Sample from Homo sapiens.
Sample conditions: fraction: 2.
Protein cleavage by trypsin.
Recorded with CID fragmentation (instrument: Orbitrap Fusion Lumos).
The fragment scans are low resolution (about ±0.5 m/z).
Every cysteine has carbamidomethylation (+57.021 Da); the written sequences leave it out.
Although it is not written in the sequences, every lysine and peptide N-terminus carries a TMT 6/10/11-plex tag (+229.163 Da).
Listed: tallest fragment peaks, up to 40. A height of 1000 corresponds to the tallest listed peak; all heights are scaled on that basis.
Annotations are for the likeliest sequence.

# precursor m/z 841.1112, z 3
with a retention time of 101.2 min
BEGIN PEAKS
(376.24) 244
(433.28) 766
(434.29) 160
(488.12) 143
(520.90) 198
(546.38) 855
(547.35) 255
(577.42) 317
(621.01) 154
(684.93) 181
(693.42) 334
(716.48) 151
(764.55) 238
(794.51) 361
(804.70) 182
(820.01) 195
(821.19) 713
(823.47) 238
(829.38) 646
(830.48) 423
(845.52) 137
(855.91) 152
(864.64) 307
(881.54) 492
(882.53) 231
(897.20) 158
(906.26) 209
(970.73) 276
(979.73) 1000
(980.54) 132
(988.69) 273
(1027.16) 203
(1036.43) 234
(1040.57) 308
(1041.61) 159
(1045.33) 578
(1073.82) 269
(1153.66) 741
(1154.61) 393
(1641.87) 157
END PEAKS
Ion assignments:
376.24	y1
433.28	y2
434.29	y2 isotope
520.90	b8 2+
546.38	y3
547.35	y3 isotope
577.42	b9 2+
621.01	b10 2+
684.93	y11 2+
693.42	y4
716.48	b5
764.55	b13 2+
794.51	y5
821.19	b14 2+
855.91	b15-H2O 2+ or b15-NH3 2+
864.64	b15 2+
881.54	y6
882.53	y6 isotope
906.26	b16-H2O 2+
979.73	b17-H2O 2+
988.69	b17 2+
1040.57	b8
1041.61	b8 isotope
1045.33	b18 2+
1073.82	b19 2+
1153.66	b9
1154.61	b9 isotope
Top candidate: VGDSQNPLLSDGDLSTM[Oxidation]IGK
Probability correct: 99%
Close rivals: none found
PTMs: oxidation on M17
Formula: C101[13C]8H183N25[15N]2O38S
Precursor mass error: -1.2 ppm
Matched intensity: 76%
Cleavages seen: 11 of 19
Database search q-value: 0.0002
Protein: Transcription initiation factor IIB (GTF2B, Q00403)
Protein positions: 67-86
Species: Homo sapiens
Neutral mass: 2520.312 Da